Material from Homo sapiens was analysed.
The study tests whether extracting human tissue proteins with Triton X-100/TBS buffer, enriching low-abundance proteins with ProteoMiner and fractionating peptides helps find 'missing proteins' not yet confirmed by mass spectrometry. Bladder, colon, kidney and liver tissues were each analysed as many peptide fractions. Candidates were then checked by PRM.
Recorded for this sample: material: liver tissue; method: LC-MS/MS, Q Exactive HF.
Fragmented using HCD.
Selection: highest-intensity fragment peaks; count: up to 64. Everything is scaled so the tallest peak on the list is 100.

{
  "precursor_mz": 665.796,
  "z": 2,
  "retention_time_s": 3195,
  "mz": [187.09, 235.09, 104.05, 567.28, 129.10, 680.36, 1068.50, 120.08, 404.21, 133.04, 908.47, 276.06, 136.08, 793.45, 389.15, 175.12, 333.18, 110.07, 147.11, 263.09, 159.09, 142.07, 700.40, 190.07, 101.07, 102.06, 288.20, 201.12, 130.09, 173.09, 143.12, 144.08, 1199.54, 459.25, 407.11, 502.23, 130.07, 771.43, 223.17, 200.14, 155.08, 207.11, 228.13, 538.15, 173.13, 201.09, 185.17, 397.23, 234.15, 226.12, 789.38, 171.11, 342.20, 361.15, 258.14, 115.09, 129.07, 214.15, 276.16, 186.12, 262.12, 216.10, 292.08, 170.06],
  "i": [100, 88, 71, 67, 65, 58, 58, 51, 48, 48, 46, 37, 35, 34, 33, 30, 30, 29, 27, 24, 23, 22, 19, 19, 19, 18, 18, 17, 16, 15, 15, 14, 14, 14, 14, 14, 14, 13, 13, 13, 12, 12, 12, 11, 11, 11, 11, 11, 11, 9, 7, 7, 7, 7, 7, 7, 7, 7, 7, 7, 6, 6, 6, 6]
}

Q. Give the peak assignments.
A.
ion	m/z
y1	147.11
y2	276.16
y3	333.18
y4	404.21
y5	567.28
y6	680.36
y7	793.45
y8	908.47
y9	1068.50
y10	1199.54
b2	263.09
b4	538.15
y1-H2O	129.10
y1-NH3	130.09
y2-H2O	258.14
a2	235.09
int(AG-CO)	101.07
int(AG)	129.07
int(C[+57.0215]D)	276.06
int(MC[+57.0215])	292.08
int(DII)	342.20
int(C[+57.0215]DI)	389.15
int(MC[+57.0215]D)	407.11
int(C[+57.0215]DII)	502.23
imm. E	102.06
imm. M	104.05
imm. C(cam)	133.04
imm. Y	136.08

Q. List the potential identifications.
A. MMC[+57.0215]DIIYAGEK
Certainty: confident, 99%
Also possible: none

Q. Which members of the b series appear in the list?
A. b2 and b4.

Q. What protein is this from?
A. Enoyl-CoA hydratase, mitochondrial (ECHS1, P30084), residues 147 to 157.

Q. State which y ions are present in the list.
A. y1, y2, y3, y4, y5, y6, y7, y8, y9 and y10.